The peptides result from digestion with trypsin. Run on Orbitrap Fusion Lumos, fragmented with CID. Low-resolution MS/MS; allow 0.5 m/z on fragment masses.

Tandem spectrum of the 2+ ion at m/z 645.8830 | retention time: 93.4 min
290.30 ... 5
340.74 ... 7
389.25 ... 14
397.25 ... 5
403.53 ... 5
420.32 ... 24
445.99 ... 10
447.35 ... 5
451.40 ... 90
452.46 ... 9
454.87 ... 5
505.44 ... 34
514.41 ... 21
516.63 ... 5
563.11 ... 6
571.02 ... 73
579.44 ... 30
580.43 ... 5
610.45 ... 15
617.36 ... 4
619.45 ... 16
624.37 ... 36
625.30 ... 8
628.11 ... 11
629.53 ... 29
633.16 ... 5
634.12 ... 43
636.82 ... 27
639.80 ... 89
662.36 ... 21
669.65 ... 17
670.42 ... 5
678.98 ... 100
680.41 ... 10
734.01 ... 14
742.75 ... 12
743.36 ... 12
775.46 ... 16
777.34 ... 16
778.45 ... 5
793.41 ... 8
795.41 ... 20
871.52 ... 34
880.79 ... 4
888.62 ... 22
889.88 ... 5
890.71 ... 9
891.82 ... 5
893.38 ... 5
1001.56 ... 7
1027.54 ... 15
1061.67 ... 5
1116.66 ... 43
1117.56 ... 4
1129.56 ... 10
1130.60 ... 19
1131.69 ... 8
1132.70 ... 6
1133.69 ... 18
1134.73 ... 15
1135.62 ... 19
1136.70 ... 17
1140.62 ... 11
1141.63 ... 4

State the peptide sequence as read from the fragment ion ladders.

Since the precursor at m/z 645.8830 has charge 2+, its neutral mass is 1289.751 Da.

y ladder, starting at 19.018 for water plus a proton, read from the C-terminus:
y2 290.30: +271.28 = a gap that may be D + R (this step gives no order)
y? 629.53: +339.23 = a stretch that the mass alone does not identify
y? 871.52: +241.99 = a gap that may be E + L/I, or N + Q (this step gives no order)
Between the last y ion and the whole peptide (MH+): 419.24 = D with the terminal +304.21

b ladder, starting at 1.007 for a proton, read from the N-terminus:
b1 420.32: +419.31 = D with the terminal +304.21
b3 662.36: +242.04 = a gap that may be E + L/I, or N + Q (this step gives no order)
b4 775.46: +113.10 = L/I
b5 888.62: +113.16 = L/I
b6 1001.56: +112.94 = L/I
b7 1116.66: +115.10 = D
Remainder from the last b ion to MH+ minus water: 156.09 = R

The steps fix [TMTpro]-D[242.04]LLLDR, where a mass stands for residues that they leave open. Leu and Ile weigh the same, so both are written L.

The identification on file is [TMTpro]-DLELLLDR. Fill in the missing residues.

242.04 = LE (calculated 242.127)
Its calculated mass is 1289.752 Da, and the precursor gives 1289.751.

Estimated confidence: 98%
Peak assignments: y2+ (290.30) | y5+ (629.53) | y7+ (871.52) | b1+ (420.32) | b3+ (662.36) | b4+ (775.46) | b5+ (888.62) | b6+ (1001.56) | b7+ (1116.66) | a2+ (505.44) | p-H2O++ (636.82) | b7+ iso1 (1117.56)